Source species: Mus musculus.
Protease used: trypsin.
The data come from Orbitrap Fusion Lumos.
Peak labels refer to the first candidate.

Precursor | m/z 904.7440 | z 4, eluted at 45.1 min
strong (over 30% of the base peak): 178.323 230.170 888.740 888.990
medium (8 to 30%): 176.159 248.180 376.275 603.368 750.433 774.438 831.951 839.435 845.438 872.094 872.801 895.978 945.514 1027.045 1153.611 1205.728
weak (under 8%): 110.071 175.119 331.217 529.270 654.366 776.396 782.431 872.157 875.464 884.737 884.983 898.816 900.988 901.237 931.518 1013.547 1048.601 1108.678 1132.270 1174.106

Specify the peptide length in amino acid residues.
Residues: 24.

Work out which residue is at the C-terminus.
Lysine, written K.

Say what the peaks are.
y1 (376.275), y3 (654.366), y5 (1108.678), y6 (1205.728), y6(2+) (603.368), y9(2+) (782.431), b1 (331.217), b6 (776.396), b7 (875.464), b11(2+) (774.438), b12(2+) (831.951), b13(2+) (895.978), b14(2+) (945.514), b15(2+) (1027.045), y9-CH4SO(2+) (750.433), precursor-CH4SO(4+) (888.740), tag ion (230.170), precursor-CH4SO(4+) isotope (888.990)

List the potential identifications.
(+229.16)-TEGGTTVTVK(+229.16)DDQVYPM(+15.99)NPPK(+229.16)YDK(+229.16)
Posterior probability: 0.90

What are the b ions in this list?
b1, b6, b7, b11, b12, b13, b14 and b15.

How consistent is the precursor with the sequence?
Theory gives m/z 904.7401; the error is then +4.3 ppm.

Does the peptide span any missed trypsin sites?
2 missed, following K10 and K21.

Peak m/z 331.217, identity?
The peak at m/z 331.217 belongs to b1, i.e. the first residue (T), charge 1+.